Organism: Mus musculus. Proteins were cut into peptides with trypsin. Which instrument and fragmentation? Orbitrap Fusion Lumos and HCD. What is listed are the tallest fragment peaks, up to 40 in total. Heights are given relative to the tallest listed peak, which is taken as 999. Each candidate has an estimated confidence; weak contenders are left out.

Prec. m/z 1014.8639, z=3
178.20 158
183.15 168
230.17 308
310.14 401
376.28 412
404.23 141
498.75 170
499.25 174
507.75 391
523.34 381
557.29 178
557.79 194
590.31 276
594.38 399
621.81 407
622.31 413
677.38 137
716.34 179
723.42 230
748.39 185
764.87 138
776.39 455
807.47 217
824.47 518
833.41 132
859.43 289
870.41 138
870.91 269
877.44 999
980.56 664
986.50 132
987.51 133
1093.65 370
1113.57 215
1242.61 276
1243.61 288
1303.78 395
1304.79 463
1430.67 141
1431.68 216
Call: (tmt)-SSWWTHVEMGPPDPILGVTEAFK(tmt), 99%
Mods: a TMT 6/10/11-plex tag on the N-terminus and a TMT 6/10/11-plex tag on K23
Formula: C136[13C]8H214N30[15N]2O38S
Calculated monoisotopic mass: 3041.5727 Da
Error: -0.9 ppm
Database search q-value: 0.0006
Taxon: Mus musculus
Cleavage: one end was not made by the enzyme
Assigned peaks:
376.28 → y1
523.34 → y2
594.38 → y3
723.42 → y4
824.47 → y5
980.56 → y7
1093.65 → y8
1303.78 → y10
404.23 → b2
590.31 → b3
776.39 → b4
877.44 → b5
507.75 → b6(2+)
1113.57 → b7
557.29 → b7(2+)
1242.61 → b8
621.81 → b8(2+)
1430.67 → b10
870.41 → b13(2+)
859.43 → b5-H2O
498.75 → b6-H2O(2+)
748.39 → a4
310.14 → int. PPD
230.17 → tag ion
499.25 → b6-H2O(2+) isotope
557.79 → b7(2+) isotope
622.31 → b8(2+) isotope
870.91 → b13(2+) isotope
1243.61 → b8 isotope
1304.79 → y10 isotope
1431.68 → b10 isotope